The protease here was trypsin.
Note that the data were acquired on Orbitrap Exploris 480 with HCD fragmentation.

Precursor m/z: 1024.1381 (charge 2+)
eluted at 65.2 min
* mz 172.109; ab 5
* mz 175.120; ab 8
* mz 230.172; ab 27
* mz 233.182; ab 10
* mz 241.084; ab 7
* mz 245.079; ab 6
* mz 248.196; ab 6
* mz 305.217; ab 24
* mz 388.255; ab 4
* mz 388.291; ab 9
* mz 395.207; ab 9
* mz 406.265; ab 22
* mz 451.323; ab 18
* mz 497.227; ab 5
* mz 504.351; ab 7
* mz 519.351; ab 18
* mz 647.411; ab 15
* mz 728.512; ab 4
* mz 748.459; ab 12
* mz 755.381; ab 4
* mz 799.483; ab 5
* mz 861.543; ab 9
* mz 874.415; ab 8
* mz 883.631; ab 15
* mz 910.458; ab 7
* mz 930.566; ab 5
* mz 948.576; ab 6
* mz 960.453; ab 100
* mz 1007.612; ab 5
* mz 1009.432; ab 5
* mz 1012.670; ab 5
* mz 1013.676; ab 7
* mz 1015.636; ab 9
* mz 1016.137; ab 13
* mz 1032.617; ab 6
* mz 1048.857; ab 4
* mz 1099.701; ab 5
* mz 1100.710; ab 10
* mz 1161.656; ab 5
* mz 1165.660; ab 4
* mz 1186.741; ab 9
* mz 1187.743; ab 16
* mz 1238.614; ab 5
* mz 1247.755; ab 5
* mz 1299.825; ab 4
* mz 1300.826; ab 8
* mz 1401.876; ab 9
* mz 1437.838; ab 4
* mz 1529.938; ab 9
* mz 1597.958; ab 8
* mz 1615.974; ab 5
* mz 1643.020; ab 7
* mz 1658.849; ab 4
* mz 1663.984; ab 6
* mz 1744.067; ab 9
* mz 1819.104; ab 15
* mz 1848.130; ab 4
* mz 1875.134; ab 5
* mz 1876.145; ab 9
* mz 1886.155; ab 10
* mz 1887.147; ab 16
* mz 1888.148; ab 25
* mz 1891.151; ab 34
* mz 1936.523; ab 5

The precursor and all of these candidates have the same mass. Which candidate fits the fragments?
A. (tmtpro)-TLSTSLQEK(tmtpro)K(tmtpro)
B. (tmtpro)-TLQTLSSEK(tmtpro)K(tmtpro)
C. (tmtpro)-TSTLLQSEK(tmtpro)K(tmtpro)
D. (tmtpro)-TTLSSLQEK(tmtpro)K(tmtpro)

Answer: B

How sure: very strong, 99%
Annotation: 305.22 whole tag | 406.27 b1 | 451.32 y1 | 519.35 b2 | 647.41 b3 | 748.46 b4 | 861.54 b5 | 883.63 y2 | 930.57 b6-H2O | 948.58 b6 | 1012.67 y3 | 1013.68 y3 isotope | 1015.64 parent-NH3^2+ | 1016.14 parent-NH3^2+ isotope | 1099.70 y4 | 1186.74 y5 | 1299.83 y6